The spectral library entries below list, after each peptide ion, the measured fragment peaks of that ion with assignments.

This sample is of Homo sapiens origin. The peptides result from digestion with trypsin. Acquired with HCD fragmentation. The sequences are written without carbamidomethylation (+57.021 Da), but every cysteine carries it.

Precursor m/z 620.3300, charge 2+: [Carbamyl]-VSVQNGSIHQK
BEGIN PEAKS
mz 1097.5765 | i 32.7 | label y(10)
mz 920.4517 | i 100.0
mz 911.4664 | i 56.3 | label y(8)
mz 894.4473 | i 78.8 | label y(8)-NH3
mz 877.4257 | i 23.6
mz 783.4171 | i 87.3 | label y(7)
mz 713.3591 | i 43.7
mz 708.3739 | i 25.1
mz 669.3674 | i 51.3 | label y(6)
mz 622.2693 | i 26.8
mz 593.3231 | i 30.9
mz 555.3601 | i 23.5
mz 418.2102 | i 41.9
mz 412.2306 | i 62.0 | label y(3)
mz 391.2387 | i 28.4
mz 344.1830 | i 47.2
mz 318.1676 | i 36.9
mz 311.1708 | i 59.3 | label b(3)-H2O
mz 300.1565 | i 25.2
mz 283.1780 | i 23.9
mz 282.1460 | i 27.5
mz 278.1530 | i 43.0
mz 266.1259 | i 21.8 | label int HQ
mz 258.1455 | i 34.3 | label y(2)-NH3
mz 231.0981 | i 36.1
mz 230.1142 | i 78.8 | label b(2)
mz 213.0874 | i 22.0
mz 212.1032 | i 62.4 | label b(2)-H2O
mz 199.1079 | i 43.8
mz 187.1086 | i 33.0 | label int SV
mz 175.1194 | i 66.1
mz 171.1136 | i 26.5
mz 159.1132 | i 63.3 | label int SV-CO
mz 147.1134 | i 64.6 | label y(1)
mz 143.0817 | i 75.2 | label b(1)
mz 136.0762 | i 59.2
mz 130.0871 | i 23.9 | label y(1)-NH3
mz 129.1028 | i 61.5 | label y(1)-H2O
mz 115.0872 | i 86.8 | label a(1)
mz 110.0721 | i 39.4 | label H immonium
END PEAKS
Estimated probability: 0.99